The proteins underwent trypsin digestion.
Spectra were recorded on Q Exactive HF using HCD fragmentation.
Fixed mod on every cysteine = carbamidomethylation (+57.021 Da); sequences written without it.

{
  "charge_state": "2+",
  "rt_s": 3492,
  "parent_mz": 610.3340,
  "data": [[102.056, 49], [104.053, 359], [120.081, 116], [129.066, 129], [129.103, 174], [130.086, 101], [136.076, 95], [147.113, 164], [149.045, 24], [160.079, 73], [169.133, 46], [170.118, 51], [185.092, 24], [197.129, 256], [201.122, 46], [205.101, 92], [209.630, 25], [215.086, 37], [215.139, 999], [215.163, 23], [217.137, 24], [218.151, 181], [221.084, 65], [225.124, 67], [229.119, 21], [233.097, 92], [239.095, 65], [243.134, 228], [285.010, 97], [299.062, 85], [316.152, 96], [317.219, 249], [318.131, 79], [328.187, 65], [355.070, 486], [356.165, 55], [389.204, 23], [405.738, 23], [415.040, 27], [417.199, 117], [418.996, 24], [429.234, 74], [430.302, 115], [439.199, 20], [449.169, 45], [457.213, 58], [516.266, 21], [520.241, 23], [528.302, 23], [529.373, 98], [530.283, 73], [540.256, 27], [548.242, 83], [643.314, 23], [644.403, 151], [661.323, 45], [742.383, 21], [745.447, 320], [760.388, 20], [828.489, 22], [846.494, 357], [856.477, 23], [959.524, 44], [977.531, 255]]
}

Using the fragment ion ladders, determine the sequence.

The 2+ precursor at m/z 610.3340 corresponds to a neutral mass of 1218.653 Da.

y-ion ladder, read starting at the C-terminus, from H2O plus a proton (19.018):
y1 147.113: +128.095 = K
y2 218.151: +71.038 = A
y3 317.219: +99.068 = V
y4 430.302: +113.083 = L/I
y5 529.373: +99.071 = V
y6 644.403: +115.030 = D
y7 745.447: +101.044 = T
y8 846.494: +101.047 = T
y9 977.531: +131.037 = M
Gap between the last y ion and the whole peptide (MH+): 242.13 = a gap that fits E + L/I, or K + N (order open)

The steps fix <242.13>MTTDVLVAK, where a mass stands for residues that they leave open. Mass does not tell L from I, so L stands for either.

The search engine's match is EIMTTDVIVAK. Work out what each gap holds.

The gap of 242.13 is EI, calculated 242.127.
The whole peptide comes to 1218.653 Da, against 1218.653 measured.

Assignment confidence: 0.99
Marked peaks: 102.06 a1, 104.05 immonium M, 129.10 y1-H2O, 130.09 y1-NH3, 147.11 y1, 201.12 y2-NH3, 205.10 internal MT-CO, 215.09 internal MT-H2O, 215.14 a2, 218.15 y2, 225.12 b2-H2O, 233.10 internal MT, 243.13 b2, 316.15 internal TDV, 317.22 y3, 318.13 internal TTD, 328.19 internal DVI, 356.17 b3-H2O, 417.20 internal TTDV, 429.23 internal TDVI, 430.30 y4, 449.17 internal MTTD, 457.21 b4-H2O, 529.37 y5, 644.40 y6, 745.45 y7, 828.49 y8-H2O, 846.49 y8, 959.52 y9-H2O, 977.53 y9